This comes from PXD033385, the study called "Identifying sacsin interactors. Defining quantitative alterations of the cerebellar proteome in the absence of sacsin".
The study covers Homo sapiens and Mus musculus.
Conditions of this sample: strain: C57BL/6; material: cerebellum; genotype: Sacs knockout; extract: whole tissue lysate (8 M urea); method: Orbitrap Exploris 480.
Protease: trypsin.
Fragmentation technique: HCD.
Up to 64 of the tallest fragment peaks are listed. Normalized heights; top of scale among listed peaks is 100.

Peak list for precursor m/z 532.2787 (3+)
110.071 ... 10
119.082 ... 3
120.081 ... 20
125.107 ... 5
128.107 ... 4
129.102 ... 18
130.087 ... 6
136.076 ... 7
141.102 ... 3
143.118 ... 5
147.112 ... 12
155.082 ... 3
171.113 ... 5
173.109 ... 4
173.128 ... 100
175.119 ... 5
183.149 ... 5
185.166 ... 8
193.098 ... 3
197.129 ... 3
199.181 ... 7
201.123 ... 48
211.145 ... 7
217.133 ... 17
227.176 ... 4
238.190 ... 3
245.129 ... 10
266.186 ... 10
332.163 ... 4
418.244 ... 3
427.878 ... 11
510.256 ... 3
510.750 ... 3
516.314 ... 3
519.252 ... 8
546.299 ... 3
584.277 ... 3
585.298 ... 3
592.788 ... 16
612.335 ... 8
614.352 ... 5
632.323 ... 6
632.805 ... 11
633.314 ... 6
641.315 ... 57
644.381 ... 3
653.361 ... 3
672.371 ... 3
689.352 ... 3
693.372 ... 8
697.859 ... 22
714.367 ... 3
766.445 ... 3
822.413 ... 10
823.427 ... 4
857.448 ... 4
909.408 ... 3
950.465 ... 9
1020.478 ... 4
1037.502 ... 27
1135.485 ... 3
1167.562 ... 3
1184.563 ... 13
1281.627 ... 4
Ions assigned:
147.112 y1 +K
418.244 y3 +RD
546.299 y4 +Q
693.372 y5 +F
822.413 y6 +E
950.465 y7 +Q
1037.502 y8 +S
519.252 y8(2+)
1184.563 y9 +F
592.788 y9(2+)
1281.627 y10 +P
641.315 y10(2+)
427.878 y10(3+)
697.859 y11(2+) +L
201.123 b2 +TV
129.102 y1-H2O
130.087 y1-NH3
1020.478 y8-NH3
510.256 y8-H2O(2+)
510.750 y8-NH3(2+)
1167.562 y9-NH3
584.277 y9-NH3(2+)
632.805 y10-NH3(2+)
689.352 y11-NH3(2+)
173.128 a2
183.149 int. LP-CO
211.145 int. LP
217.133 int. PF-CO
245.129 int. PF
332.163 int. PFS
120.081 imm. F
Proposed peptide: TVLPFSQEFQRDK (0.99)
PTMs: none | Chemical formula: C72H111N19O22 | Intensity explained: 76% | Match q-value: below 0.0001 | Measured neutral mass: 1593.814 Da | Stretches of unproven order: T1-V2, R11-D12